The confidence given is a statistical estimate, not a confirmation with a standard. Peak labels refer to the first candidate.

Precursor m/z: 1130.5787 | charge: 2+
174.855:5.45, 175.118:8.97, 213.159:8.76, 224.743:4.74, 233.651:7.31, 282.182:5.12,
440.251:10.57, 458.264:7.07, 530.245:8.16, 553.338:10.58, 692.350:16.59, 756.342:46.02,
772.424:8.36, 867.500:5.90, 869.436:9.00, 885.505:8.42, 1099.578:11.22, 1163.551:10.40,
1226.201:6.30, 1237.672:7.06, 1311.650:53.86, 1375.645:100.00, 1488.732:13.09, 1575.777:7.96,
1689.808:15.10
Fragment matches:
175.118,y1
530.245,y4
756.342,y6
869.436,y7
1163.551,y9
1375.645,y11
1488.732,y12
1575.777,y13
1689.808,y14
213.159,b2
458.264,b5
772.424,b8
885.505,b9
692.350,y6-CH4SO
1099.578,y9-CH4SO
1311.650,y11-CH4SO
440.251,b5-H2O
553.338,b6-H2O
867.500,b9-H2O
Potential peptides:
1. VLASSLNSLPDFFLPEAM(ox)HR, probability 0.99
Elemental formula: C102H158N26O30S
Precursor mass error: +3.1 ppm
Intensity explained: 91%
From protein: tRNA (32-2'-O)-methyltransferase regulator THADA (THADA, Q6YHU6)
Position in protein: 98-117
Measured neutral mass: 2259.143 Da
Order not fixed by the main ion series: V1-L2, A3-S5, P10-D11, P15-E16, A17-H19

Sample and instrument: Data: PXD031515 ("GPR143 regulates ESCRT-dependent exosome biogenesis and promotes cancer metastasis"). organism=Homo sapiens. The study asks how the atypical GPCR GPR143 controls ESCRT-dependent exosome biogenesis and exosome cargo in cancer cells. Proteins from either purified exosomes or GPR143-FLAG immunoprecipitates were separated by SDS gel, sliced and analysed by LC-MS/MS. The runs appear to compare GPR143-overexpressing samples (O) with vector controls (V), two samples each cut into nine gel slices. Analysis was carried out on Q Exactive.